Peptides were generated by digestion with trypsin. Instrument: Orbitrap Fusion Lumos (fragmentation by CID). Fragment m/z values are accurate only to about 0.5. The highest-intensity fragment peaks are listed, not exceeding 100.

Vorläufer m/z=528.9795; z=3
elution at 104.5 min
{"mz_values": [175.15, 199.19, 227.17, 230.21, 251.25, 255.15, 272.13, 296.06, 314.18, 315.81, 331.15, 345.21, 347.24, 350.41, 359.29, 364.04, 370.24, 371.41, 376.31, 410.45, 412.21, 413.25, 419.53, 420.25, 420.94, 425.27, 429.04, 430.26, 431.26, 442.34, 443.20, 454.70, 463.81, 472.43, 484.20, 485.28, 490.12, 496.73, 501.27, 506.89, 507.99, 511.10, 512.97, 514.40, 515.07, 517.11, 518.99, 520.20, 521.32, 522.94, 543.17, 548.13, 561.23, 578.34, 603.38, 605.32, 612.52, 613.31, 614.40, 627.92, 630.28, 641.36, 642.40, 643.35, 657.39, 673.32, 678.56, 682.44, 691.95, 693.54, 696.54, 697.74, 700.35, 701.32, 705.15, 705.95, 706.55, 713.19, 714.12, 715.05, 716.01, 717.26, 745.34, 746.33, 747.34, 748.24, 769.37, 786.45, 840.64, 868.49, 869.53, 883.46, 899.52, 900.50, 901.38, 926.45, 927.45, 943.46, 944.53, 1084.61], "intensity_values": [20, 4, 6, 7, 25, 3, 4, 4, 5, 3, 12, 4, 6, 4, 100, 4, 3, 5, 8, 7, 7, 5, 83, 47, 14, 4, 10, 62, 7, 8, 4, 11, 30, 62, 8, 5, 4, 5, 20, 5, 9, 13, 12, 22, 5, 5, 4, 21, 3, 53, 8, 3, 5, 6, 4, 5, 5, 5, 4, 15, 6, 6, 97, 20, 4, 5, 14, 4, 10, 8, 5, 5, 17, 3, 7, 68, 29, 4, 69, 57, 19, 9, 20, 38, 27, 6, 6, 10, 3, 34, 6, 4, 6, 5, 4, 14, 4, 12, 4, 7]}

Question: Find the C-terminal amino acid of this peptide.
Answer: R, arginine.

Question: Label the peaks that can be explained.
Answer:
mz,ion
175.15,y1
501.27,y4
251.25,y4 2+
630.28,y5
717.26,y6
359.29,y6 2+
943.46,y8
472.43,y8 2+
642.40,b4
868.49,b6
1084.61,b8
705.95,b11 2+
314.18,y2-NH3
484.20,y4-NH3
613.31,y5-NH3
700.35,y6-NH3
926.45,y8-NH3
331.15,y2 or b1
430.26,y3 or b2
627.92,y11 2+ or b10 2+
522.94,prec-H2O 3+
643.35,b4 13C
701.32,y6-NH3 13C
869.53,b6 13C
927.45,y8-NH3 13C
944.53,y8 13C

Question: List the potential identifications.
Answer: [TMT6plex]-TVVIPESEAVRR
Estimated confidence: very strong

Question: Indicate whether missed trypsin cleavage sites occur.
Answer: Yes; the enzyme missed 1, after R11.

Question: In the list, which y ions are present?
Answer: y1, y4, y5, y6 and y8.

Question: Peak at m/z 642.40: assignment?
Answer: m/z 642.40 corresponds to b4, i.e. the first 4 residues (TVVI), charge 1+.

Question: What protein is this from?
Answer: Bifunctional coenzyme A synthase (Coasy, Q5XIA5), residues 487 to 498.